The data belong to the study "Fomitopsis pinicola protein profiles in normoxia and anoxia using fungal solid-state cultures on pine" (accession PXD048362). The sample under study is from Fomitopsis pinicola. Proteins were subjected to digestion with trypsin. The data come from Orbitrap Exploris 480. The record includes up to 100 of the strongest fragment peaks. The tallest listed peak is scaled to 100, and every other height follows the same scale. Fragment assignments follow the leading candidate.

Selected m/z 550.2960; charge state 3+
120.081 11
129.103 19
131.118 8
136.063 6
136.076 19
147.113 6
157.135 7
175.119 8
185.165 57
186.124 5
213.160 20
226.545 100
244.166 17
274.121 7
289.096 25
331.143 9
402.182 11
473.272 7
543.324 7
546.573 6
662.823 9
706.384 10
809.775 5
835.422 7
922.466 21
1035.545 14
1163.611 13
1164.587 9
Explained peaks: y1 +K at 147.113; y2 +P at 244.166; y5 +NGK at 543.324; y6 +Y at 706.384; y7 +E at 835.422; y8 +S at 922.466; y9 +I at 1035.545; y11 +GA at 1163.611; b2 +IV at 213.160; y1-18 at 129.103; a2 at 185.165; int GK at 186.124; int LC[Carbamidomethyl] at 274.121; int C[Carbamidomethyl]GA at 289.096; int LC[Carbamidomethyl]G at 331.143; int LC[Carbamidomethyl]GA at 402.182; imm Y at 136.076
Candidate: IVLC[Carbamidomethyl]GAISEYNGKPK - 99%
Mass error: +0.4 ppm
Protein: Enoyl reductase (ER) domain-containing protein (FOMPIDRAFT_1023311, S8EDX8)
Position in protein: 244-258
Neutral mass: 1647.866 Da